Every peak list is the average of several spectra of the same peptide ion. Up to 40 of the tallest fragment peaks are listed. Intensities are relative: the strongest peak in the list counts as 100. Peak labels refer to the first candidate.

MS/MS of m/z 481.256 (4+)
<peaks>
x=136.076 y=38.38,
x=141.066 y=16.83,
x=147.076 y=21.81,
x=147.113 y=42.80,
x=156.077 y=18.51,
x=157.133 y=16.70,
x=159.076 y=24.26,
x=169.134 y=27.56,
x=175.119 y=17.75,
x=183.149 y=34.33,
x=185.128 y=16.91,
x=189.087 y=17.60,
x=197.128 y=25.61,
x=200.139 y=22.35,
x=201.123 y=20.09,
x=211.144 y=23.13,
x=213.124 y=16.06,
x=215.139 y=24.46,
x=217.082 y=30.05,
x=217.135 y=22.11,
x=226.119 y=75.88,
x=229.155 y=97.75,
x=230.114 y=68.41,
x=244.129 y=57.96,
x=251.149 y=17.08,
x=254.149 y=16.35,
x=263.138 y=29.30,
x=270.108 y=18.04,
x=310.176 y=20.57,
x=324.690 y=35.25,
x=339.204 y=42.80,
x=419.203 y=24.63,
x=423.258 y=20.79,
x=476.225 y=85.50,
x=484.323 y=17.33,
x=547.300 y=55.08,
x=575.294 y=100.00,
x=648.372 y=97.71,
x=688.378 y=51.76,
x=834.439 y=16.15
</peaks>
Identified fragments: {"y(1)+": 147.113, "y(2)+": 310.176, "y(3)+": 423.258, "y(5)+": 648.372, "y(5)++": 324.690, "y(7)+": 834.439, "b(3)+": 419.203, "b(4)+": 476.225, "b(5)+": 575.294, "b(6)+": 688.378, "y(2)-NH3++": 147.076, "a(5)+": 547.300, "int(PQL)": 339.204, "imm. Y": 136.076}
Assignment: RFDGVLASELADPQLYK 99%
Elemental formula: C87H136N22O27 | Share of listed intensity explained: 46% | Source protein: Methionine--tRNA ligase (metG, P00959) | Protein's organism: Escherichia coli

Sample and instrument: The sample was sourced from Escherichia coli. Dissociation method: HCD.